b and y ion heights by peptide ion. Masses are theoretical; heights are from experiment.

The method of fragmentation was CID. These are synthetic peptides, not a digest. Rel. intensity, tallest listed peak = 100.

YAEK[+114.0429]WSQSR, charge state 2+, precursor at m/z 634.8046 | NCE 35
```text
235.108   15% b2+
239.124   2% y4++
262.151   13% y2+
303.648   2% b4++
332.164   2% y5++
364.150   4% b3+
390.210   26% y3+
396.687   2% b5++
440.203   6% b6++
453.233   17% y6++
477.242   78% y4+
504.233   5% b7++
517.754   37% y7++
547.749   8% b8++
553.273   22% y8++
606.288   83% b4+
663.321   100% y5+
792.367   43% b5+
879.400   15% b6+
905.459   31% y6+
1007.458   26% b7+
1034.501   19% y7+
1094.490   10% b8+
1105.538   2% y8+
```

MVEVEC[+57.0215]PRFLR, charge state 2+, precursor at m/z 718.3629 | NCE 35
```text
231.116   8% b2+
288.203   3% y2+
344.716   4% y5++
360.159   22% b3+
424.732   67% y6++
435.271   14% y3+
459.227   8% b4+
489.253   7% y7++
538.787   100% y8++
574.765   6% b9++
588.270   5% b5+
591.373   2% y4+
603.308   20% y9++
631.307   3% b10++
652.843   13% y10++
688.425   18% y5+
748.300   3% b6+
848.456   11% y6+
977.499   6% y7+
1001.454   10% b8+
1076.567   3% y8+
1148.523   4% b9+
1205.609   3% y9+
1261.607   34% b10+
```

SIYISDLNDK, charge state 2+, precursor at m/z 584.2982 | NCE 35
```text
201.123   18% b2+
262.140   1% y2+
364.187   28% b3+
376.183   6% y3+
477.271   21% b4+
484.240   54% y8++
489.267   4% y4+
564.303   9% b5+
604.294   15% y5+
679.330   2% b6+
691.326   59% y6+
792.414   3% b7+
804.410   31% y7+
906.457   1% b8+
967.473   100% y8+
1021.484   1% b9+
```

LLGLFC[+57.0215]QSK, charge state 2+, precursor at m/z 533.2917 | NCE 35
```text
227.175   21% b2+
234.145   2% y2+
284.197   15% b3+
335.155   2% y5++
362.203   2% y3+
397.281   10% b4+
420.208   6% y7++
476.750   15% y8++
522.234   12% y4+
544.349   3% b5+
669.302   48% y5+
704.380   1% b6+
782.387   6% y6+
832.439   2% b7+
839.408   100% y7+
919.471   2% b8+
952.492   3% y8+
```

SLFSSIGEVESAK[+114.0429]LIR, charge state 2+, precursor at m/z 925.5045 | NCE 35
```text
288.203   3% y2+
348.192   3% b3+
401.287   11% y3+
435.224   2% b4+
522.256   2% b5+
579.828   1% y9++
608.338   2% y10++
635.340   3% b6+
643.425   24% y4+
664.880   2% y11++
692.361   2% b7+
708.396   4% y12++
714.462   16% y5+
725.365   2% b13++
751.912   12% y13++
801.494   43% y6+
821.404   4% b8+
825.446   18% y14++
930.537   29% y7+
1029.605   39% y8+
1049.515   5% b10+
1136.547   2% b11+
1158.648   21% y9+
1207.584   2% b12+
1215.669   100% y10+
1328.753   15% y11+
1415.785   8% y12+
1449.722   7% b13+
1502.817   4% y13+
1562.806   3% b14+
1675.890   11% b15+
```

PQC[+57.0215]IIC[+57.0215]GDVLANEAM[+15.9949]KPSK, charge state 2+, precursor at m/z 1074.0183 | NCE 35
```text
331.198   12% y3+
386.149   19% b3+
459.293   12% y4+
499.233   31% b4+
606.328   12% y5+
612.317   31% b5+
677.365   19% y6+
772.348   19% b6+
806.408   12% y7+
920.451   56% y8+
944.396   75% b8+
961.463   69% y17++
991.488   81% y9+
1000.966   12% b18++
1025.492   19% y18++
1043.465   69% b9+
1104.572   62% y10+
1156.549   31% b10+
1203.640   62% y11+
1227.586   31% b11+
1318.667   19% y12+
1341.629   12% b12+
1375.689   69% y13+
1470.672   25% b13+
1535.719   100% y14+
1541.709   12% b14+
1648.803   56% y15+
1688.744   12% b15+
1761.887   12% y16+
1816.839   50% b16+
1921.918   12% y17+
```